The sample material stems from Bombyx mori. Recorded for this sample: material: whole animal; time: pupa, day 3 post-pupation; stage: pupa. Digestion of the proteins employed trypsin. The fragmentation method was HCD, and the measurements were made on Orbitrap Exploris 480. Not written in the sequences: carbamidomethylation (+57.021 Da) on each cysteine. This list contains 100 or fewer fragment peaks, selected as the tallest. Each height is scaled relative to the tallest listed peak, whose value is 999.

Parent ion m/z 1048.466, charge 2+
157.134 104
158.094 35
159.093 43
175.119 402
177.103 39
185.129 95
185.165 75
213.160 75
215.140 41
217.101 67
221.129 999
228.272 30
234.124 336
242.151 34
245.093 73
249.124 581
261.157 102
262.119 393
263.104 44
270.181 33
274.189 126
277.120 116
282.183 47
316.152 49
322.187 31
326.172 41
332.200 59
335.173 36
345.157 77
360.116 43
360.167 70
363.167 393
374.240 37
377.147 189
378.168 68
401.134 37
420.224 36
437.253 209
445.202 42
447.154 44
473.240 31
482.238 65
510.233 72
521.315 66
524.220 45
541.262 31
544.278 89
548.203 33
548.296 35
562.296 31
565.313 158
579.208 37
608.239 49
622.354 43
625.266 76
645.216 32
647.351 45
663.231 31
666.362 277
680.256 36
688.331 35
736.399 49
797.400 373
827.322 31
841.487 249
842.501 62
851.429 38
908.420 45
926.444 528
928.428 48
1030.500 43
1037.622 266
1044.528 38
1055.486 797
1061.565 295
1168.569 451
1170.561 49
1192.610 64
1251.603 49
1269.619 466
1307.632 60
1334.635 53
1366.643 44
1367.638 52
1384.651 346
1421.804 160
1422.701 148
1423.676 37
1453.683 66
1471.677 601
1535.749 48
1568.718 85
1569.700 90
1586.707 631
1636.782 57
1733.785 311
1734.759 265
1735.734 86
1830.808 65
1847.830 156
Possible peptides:
1. TFNFDSDTLEEMTQYVR (99%)
Share of listed intensity explained: 69%
From protein: Carboxylic ester hydrolase (100144572, B1Q137)
Neutral mass: 2094.917 Da
Residues the ladder does not order: T1-F2
Annotated peaks: 175.12 -> y1, 274.19 -> y2, 437.25 -> y3, 565.31 -> y4, 666.36 -> y5, 797.40 -> y6, 926.44 -> y7, 1055.49 -> y8, 1168.57 -> y9, 1269.62 -> y10, 1384.65 -> y11, 1471.68 -> y12, 1586.71 -> y13, 1733.79 -> y14, 1847.83 -> y15, 249.12 -> b2, 363.17 -> b3, 510.23 -> b4, 625.27 -> b5, 827.32 -> b7, 158.09 -> y1-17, 420.22 -> y3-17, 1251.60 -> y10-18, 1366.64 -> y11-18, 1453.68 -> y12-18, 1830.81 -> y15-17, 345.16 -> b3-18, 608.24 -> b5-17, 221.13 -> a2, 335.17 -> a3, 482.24 -> a4, 215.14 -> int. TL, 234.12 -> int. FN-28, 262.12 -> int. FN, 263.10 -> int. FD, 377.15 -> int. NFD, 524.22 -> int. FNFD, 1367.64 -> y11-18 isotope